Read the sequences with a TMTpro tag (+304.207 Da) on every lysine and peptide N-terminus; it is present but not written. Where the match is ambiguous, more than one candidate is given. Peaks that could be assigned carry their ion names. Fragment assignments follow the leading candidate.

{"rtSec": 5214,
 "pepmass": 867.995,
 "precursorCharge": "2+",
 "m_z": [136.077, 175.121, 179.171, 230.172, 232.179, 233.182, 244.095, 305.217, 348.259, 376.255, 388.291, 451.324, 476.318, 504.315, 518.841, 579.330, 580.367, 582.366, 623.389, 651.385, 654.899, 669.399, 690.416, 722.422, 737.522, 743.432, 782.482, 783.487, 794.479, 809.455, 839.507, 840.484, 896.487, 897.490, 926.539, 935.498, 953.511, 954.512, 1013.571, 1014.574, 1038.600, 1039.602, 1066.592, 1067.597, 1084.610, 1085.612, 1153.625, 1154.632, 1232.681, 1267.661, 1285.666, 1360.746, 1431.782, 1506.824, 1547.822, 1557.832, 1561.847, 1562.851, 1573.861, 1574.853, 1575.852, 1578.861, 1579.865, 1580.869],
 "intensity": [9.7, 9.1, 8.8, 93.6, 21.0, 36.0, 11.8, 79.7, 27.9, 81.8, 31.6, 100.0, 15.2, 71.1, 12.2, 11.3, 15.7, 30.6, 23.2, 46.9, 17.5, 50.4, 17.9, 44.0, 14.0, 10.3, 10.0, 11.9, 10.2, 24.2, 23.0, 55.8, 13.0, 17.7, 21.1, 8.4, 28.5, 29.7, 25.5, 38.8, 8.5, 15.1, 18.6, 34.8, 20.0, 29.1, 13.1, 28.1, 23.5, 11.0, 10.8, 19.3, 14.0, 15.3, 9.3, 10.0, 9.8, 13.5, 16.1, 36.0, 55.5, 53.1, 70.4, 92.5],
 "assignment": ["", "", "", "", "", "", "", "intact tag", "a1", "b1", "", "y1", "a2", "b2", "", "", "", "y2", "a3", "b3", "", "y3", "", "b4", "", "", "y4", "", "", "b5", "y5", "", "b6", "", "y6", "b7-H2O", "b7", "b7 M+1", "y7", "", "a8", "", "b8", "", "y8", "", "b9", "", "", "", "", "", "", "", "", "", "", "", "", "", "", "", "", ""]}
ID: AQFASSGLSMK [99%]
Mods: only the fixed ones
Intensity explained: 44%
Backbone bonds with an ion: 10 of 10
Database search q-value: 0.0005
Order not shown by the fragments: none

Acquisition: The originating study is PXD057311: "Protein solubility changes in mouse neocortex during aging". The specimen is from Mus musculus. Neocortex tissue fractions run on short gels, in-gel trypsin digestion, TMT 18-plex labelling, pooling, basic pH reverse phase fractionation, nano C18 LC-MS/MS (90 min gradient) in data-dependent HCD mode on an Orbitrap. The sample: run type: fraction series; material: neocortex; fraction: basic pH fraction 20. Digest: trypsin. These are HCD spectra acquired on Orbitrap Exploris 480.